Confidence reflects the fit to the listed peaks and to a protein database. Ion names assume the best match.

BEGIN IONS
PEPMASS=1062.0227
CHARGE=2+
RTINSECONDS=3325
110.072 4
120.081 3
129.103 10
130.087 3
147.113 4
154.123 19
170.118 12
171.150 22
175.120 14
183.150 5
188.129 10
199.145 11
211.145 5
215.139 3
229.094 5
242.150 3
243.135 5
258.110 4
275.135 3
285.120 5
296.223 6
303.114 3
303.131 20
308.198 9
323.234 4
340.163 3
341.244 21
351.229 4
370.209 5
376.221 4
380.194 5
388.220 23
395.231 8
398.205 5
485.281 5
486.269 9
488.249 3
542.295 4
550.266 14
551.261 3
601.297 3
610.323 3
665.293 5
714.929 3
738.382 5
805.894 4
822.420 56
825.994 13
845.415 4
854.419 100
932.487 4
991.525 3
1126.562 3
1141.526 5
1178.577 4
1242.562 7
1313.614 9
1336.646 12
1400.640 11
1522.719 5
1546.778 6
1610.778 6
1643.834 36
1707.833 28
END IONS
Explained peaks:
175.120 y1
550.266 y4
665.293 y5
1141.526 y9
1242.562 y10
1313.614 y11
1400.640 y12
1610.778 y14
805.894 y14++
1707.833 y15
854.419 y15++
303.131 b4
610.323 b7
486.269 y4-CH4SO
601.297 y5-CH4SO
1178.577 y10-CH4SO
1336.646 y12-CH4SO
1546.778 y14-CH4SO
1643.834 y15-CH4SO
822.420 y15-CH4SO++
845.415 y15-H2O++
285.120 b4-H2O
398.205 b5-H2O
275.135 a4
242.150 AGL internal
308.198 LPP internal
395.231 PPLS internal
120.081 Imm-F
Potential peptides: {"SSAGLPPLSATSFLEDLM(ox)DR": "near certain"}
Precursor mass error: +2.6 ppm; Backbone bonds with an ion: 11 of 19; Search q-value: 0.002; Protein's organism: Mus musculus; Cleavage: one end was not made by the enzyme

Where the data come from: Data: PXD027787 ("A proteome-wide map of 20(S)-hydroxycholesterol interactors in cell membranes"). Source species: Mus musculus. A biotinylated, photoreactive chemoproteomics probe mimicking the osteogenic oxysterol 20(S)-hydroxycholesterol was used to map its protein interactors in membranes of living mouse fibroblasts. Probe pulldowns with competition by 20(S)-hydroxycholesterol and related sterols were quantified by TMT multiplexing or label-free analysis. Sample details: strain: NIH3T3; material: cell lysate; extract: biotinylated 20(S)-hydroxycholesterol probe pulldown. Digestion enzyme: trypsin. Fragmented using HCD.